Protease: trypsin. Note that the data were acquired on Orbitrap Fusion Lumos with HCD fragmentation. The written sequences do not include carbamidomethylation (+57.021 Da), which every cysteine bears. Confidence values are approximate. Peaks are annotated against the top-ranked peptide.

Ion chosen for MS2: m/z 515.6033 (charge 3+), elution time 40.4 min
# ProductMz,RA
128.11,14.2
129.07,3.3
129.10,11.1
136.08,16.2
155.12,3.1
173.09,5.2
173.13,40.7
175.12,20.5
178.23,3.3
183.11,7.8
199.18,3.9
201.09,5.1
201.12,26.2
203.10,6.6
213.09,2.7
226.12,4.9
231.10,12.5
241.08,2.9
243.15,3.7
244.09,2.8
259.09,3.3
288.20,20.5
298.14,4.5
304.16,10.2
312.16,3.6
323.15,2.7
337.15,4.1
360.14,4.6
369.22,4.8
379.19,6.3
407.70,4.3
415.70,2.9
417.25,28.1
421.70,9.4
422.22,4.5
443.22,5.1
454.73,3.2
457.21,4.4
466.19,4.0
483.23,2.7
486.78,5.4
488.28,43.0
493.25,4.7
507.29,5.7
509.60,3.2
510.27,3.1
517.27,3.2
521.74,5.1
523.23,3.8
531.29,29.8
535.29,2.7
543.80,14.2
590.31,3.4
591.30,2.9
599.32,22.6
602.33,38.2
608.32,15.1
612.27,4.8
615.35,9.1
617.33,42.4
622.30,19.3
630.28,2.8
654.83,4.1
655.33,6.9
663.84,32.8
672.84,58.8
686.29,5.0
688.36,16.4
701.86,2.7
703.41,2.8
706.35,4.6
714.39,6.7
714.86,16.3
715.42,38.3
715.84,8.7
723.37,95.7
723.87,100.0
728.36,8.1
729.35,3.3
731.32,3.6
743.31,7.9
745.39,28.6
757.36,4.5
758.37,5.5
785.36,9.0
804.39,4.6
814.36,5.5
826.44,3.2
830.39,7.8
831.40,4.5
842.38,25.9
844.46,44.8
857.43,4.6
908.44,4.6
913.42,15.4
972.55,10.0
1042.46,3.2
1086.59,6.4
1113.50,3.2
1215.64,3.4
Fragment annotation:
175.12,y_1 +R
288.20,y_2 +L
417.25,y_3 +E
531.29,y_4 +N
602.33,y_5 +A
715.42,y_6 +L
844.46,y_7 +E
972.55,y_8 +K
486.78,y_8^2+
1086.59,y_9 +N
543.80,y_9^2+
1215.64,y_10 +E
608.32,y_10^2+
672.84,y_11^2+ +E
723.37,y_12^2+ +T
201.12,b_2 +VT
830.39,b_7
415.70,b_7^2+
826.44,y_7-18
535.29,y_9-17^2+
599.32,y_10-18^2+
663.84,y_11-18^2+
714.86,y_12-17^2+
183.11,b_2-18
312.16,b_3-18
173.13,a_2
509.60,p-18^3+
203.10,internal TE-28
213.09,internal TE-18
231.10,internal TE
241.08,internal EE-18
243.15,internal NK
244.09,internal EN
259.09,internal EE
360.14,internal TEE
723.87,y_12^2+ M+1
Proposed peptide: VTEENKELANELR
ID confidence: 0.99
Runners-up: none found
Molecular formula: C64H109N19O25 | Calculated mass: 1543.7842 Da | Intensity explained: 60% | Observed mass: 1543.788 Da | Stretches of unproven order: none